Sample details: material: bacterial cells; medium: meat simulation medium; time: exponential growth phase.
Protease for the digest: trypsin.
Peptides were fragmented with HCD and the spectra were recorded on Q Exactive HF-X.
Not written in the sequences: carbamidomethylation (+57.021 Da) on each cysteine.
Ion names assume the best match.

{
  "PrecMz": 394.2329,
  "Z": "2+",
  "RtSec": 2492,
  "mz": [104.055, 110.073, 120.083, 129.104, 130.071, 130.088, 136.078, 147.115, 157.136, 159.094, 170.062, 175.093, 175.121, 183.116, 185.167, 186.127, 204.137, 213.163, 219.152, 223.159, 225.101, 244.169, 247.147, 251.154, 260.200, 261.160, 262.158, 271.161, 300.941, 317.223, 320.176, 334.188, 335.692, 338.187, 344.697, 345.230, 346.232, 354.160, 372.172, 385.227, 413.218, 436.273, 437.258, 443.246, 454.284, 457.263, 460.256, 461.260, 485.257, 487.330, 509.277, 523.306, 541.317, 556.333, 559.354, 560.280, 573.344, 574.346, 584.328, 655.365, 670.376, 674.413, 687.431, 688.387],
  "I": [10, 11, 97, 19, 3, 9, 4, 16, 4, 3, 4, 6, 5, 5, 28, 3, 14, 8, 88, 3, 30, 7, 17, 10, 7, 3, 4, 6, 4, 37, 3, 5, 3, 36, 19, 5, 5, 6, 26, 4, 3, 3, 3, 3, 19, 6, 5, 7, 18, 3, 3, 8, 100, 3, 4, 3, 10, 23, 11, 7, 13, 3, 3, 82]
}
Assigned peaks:
147.115	y1 +K
204.137	y2 +G
317.223	y3 +L
454.284	y4 +H
541.317	y5 +S
271.161	y5++
688.387	y6 +F
344.697	y6++
247.147	b2 +VF
584.328	b5 +SHL
129.104	y1-H2O
130.088	y1-NH3
186.127	y2-H2O
436.273	y4-H2O
437.258	y4-NH3
523.306	y5-H2O
262.158	y5-H2O++
670.376	y6-H2O
335.692	y6-H2O++
219.152	a2
556.333	a5
385.227	precursor-H2O++
223.159	internal-HL-CO
225.101	internal-SH
251.154	internal-HL
320.176	internal-SHL-H2O
338.187	internal-SHL
354.160	internal-FSH-H2O
372.172	internal-FSH
485.257	internal-FSHL
110.073	imm. H
120.083	imm. F
Peptide call: VFSHLGK, 0.99
Mods: none
Theoretical neutral mass: 786.4388 Da
Precursor mass error: +15.8 ppm
Matched intensity: 78%
Cleavages seen: 6 of 6
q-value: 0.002